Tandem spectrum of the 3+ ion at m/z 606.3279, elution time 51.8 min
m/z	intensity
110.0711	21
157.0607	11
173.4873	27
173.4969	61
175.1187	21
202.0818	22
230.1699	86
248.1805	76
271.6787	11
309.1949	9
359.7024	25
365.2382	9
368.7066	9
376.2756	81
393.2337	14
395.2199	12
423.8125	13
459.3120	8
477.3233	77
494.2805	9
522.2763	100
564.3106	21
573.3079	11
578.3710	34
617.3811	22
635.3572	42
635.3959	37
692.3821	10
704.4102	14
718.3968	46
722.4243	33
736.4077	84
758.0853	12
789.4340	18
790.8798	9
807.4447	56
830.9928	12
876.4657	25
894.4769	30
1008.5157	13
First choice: [TMT6plex]-YEITASNSSGTTK[TMT6plex]
Probability correct: 0.99
PTMs: a TMT 6/10/11-plex tag on the N-terminus and a TMT 6/10/11-plex tag on K13 | Chemical formula: C72[13C]8H131N17[15N]2O28 | Theoretical neutral mass: 1815.9620 Da | Bonds covered: 12 of 12 | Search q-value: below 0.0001 | Measured neutral mass: 1815.962 Da | Order taken from the database: none
Peak labels: 202.0818 is internal-SN, 230.1699 is whole tag, 309.1949 is y4-H2O^2, 365.2382 is a1, 376.2756 is y1, 393.2337 is b1, 459.3120 is y2-H2O, 477.3233 is y2, 494.2805 is a2, 522.2763 is b2, 578.3710 is y3, 617.3811 is y4-H2O, 635.3572 is b3, 635.3959 is y4, 704.4102 is y5-H2O, 718.3968 is b4-H2O, 722.4243 is y5, 736.4077 is b4, 789.4340 is b5-H2O, 807.4447 is b5, 876.4657 is b6-H2O, 894.4769 is b6, 1008.5157 is b7

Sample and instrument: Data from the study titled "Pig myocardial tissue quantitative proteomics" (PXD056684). Sample origin: Sus scrofa domesticus. Experimental condition: strain: Large White; material: myocardial tissue. Digestion was done with trypsin. Measured on Orbitrap Fusion (HCD).